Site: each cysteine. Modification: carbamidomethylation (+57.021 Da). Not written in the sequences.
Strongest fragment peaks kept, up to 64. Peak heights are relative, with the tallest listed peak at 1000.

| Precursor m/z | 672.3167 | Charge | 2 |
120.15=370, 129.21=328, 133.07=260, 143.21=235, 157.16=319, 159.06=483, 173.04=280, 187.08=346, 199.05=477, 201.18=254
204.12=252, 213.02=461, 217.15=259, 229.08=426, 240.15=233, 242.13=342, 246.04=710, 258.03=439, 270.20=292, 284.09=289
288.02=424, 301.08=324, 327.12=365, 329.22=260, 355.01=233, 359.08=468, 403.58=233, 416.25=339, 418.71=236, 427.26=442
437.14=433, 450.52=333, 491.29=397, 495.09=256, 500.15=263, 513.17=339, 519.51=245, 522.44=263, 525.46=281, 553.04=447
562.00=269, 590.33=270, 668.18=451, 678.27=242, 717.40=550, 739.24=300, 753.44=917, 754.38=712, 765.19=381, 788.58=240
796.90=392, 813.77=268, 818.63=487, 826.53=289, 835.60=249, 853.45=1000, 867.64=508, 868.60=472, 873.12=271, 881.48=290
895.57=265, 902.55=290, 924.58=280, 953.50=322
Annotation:
- 133.07: y2
- 204.12: y3
- 491.29: y6
- 590.33: y7
- 213.02: b2
- 327.12: b3
- 513.17: b4
- 853.45: b7
- 924.58: b8
- 159.06: W immonium
Possible peptides:
- DPNWQLVATDAGG (0.99)
Theoretical neutral mass: 1342.6153 Da
Precursor mass error: +2.6 ppm
Share of listed intensity explained: 18%
Neutral mass: 1342.619 Da
Stretches of unproven order: D1-P2, Q5-L6, T9-D10

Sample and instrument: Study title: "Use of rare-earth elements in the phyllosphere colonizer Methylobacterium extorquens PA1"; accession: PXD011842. The specimen is from Methylorubrum extorquens PA1. The sample: strain: PA1; material: bacterial cells. Proteins were subjected to digestion with trypsin. Fragment spectra were generated by HCD and measured on Orbitrap Fusion. Fragments were measured at unit resolution, so match them within 0.5 m/z.